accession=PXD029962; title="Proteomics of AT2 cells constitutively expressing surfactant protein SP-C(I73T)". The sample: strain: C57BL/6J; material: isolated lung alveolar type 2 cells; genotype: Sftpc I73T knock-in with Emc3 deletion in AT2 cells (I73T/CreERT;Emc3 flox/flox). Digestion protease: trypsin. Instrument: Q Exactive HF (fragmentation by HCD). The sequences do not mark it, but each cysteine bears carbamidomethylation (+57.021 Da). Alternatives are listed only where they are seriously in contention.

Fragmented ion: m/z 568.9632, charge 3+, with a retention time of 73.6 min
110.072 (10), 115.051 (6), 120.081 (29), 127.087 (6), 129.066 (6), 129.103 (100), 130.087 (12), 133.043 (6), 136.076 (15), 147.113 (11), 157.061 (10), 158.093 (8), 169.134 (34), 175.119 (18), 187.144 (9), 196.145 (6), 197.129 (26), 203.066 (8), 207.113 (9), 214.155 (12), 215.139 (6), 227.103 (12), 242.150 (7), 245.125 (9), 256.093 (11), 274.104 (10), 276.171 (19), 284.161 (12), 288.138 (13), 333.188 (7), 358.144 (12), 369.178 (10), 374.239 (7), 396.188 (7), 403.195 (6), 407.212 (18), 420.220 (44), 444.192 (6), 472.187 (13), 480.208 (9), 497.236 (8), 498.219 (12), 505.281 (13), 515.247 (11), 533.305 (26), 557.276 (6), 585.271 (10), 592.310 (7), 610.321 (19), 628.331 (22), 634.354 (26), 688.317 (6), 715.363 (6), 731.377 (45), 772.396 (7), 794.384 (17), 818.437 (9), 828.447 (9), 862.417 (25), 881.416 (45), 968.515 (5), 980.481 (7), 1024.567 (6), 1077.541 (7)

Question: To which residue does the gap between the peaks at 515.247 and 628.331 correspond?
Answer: Difference 113.084, in line with leucine or isoleucine (L/I) (residue mass 113.084).

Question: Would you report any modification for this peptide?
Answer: No, nothing to report.

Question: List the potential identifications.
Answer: QIGDTLPVSCTISASR
Confidence: high, 90%

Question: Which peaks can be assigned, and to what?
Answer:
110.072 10 ?
115.051 6 ?
120.081 29 ?
127.087 6 ?
129.066 6 ?
129.103 100 ?
130.087 12 ?
133.043 6 C(cam) immonium
136.076 15 ?
147.113 11 ?
157.061 10 ?
158.093 8 y1-NH3
169.134 34 ?
175.119 18 y1
187.144 9 ?
196.145 6 ?
197.129 26 ?
203.066 8 ?
207.113 9 ?
214.155 12 a2
215.139 6 ?
227.103 12 ?
242.150 7 b2
245.125 9 y2-NH3
256.093 11 internal GDT-H2O
274.104 10 internal GDT
276.171 19 ?
284.161 12 internal PVS
288.138 13 ?
333.188 7 y3
358.144 12 ?
369.178 10 ?
374.239 7 ?
396.188 7 b4-H2O
403.195 6 y4-NH3
407.212 18 ?
420.220 44 y4
444.192 6 internal PVSC
472.187 13 ?
480.208 9 ?
497.236 8 b5-H2O
498.219 12 b5-NH3
505.281 13 ?
515.247 11 b5
533.305 26 y5
557.276 6 ?
585.271 10 ?
592.310 7 ?
610.321 19 b6-H2O
628.331 22 b6
634.354 26 y6
688.317 6 ?
715.363 6 ?
731.377 45 ?
772.396 7 ?
794.384 17 y7
818.437 9 ?
828.447 9 ?
862.417 25 ?
881.416 45 y8
968.515 5 ?
980.481 7 y9
1024.567 6 ?
1077.541 7 y10

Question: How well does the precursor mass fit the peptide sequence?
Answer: Compared with the calculated m/z (568.9577), the error amounts to +9.7 ppm.

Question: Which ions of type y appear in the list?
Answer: y1, y3, y4, y5, y6, y7, y8, y9 and y10.

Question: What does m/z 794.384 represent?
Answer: The annotation at m/z 794.384 is y7, which stands for the last 7 residues (CTISASR), charge 1+.